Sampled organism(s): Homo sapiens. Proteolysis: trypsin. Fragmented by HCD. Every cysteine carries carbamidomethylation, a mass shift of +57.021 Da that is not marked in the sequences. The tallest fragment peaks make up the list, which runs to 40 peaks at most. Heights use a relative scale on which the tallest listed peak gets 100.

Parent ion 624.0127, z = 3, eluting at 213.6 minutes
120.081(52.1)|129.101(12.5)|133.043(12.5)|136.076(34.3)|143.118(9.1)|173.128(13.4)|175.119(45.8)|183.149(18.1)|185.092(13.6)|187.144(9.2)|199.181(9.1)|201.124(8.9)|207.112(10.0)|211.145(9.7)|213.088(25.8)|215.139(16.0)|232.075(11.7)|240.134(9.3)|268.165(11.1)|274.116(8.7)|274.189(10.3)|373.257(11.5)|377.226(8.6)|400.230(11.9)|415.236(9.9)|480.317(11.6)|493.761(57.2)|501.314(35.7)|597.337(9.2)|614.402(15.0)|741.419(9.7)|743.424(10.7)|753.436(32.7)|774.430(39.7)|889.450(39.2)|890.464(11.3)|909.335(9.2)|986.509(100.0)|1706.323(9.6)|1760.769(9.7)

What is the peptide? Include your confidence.
VGLPIGFSLPDCLQVVR, 99%

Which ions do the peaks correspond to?
175.119 -> y1 | 274.189 -> y2 | 373.257 -> y3 | 501.314 -> y4 | 614.402 -> y5 | 774.430 -> y6 | 889.450 -> y7 | 986.509 -> y8 | 493.761 -> y8^2+ | 480.317 -> b5 | 753.436 -> b8-H2O | 129.101 -> a2 | 173.128 -> SL-CO internal | 183.149 -> LP-CO internal | 185.092 -> PD-CO internal | 201.124 -> SL internal | 211.145 -> LP internal | 213.088 -> PD internal | 268.165 -> GLP internal | 415.236 -> PIGF internal | 120.081 -> immonium F | 133.043 -> immonium C(cam)

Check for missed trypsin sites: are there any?
No, none.

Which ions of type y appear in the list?
y1, y2, y3, y4, y5, y6, y7 and y8.